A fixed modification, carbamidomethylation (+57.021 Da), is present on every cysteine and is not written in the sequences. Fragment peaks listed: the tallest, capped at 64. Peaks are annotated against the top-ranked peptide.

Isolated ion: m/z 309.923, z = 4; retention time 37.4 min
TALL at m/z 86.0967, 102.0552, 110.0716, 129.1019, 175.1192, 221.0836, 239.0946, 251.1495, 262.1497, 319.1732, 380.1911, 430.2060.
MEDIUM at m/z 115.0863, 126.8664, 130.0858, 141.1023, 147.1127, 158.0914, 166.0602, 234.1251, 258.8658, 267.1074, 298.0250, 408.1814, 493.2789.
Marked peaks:
- y1 +R, 175.1192
- y2 +S, 262.1497
- y3 +G, 319.1732
- b2 +LH, 251.1495
- b3 +E, 380.1911
- b4 +L, 493.2789
- y1-17, 158.0914
- y4-18, 430.2060
- internal HE, 267.1074
- L/I immonium, 86.0967
- E immonium, 102.0552
- H immonium, 110.0716
Match: LHELKPAEGSR
Probability: 0.99
Elemental formula: C53H89N17O17 | Intensity explained: 59% | Bonds covered: 6 of 10 | Protein: Large ribosomal subunit protein uL15 (rplO, Q04ML7) | Residues: 3-13 | Species: Streptococcus pneumoniae | Neutral mass: 1235.663 Da

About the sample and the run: Organisms in this study: Streptococcus pneumoniae TIGR4 and Streptococcus pneumoniae D39. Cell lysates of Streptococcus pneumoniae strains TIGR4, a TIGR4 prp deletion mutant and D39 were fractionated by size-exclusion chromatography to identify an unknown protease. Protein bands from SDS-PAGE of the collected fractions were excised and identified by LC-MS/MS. The peptides come from proteins digested with trypsin. The experiment used Q Exactive HF as its mass spectrometer.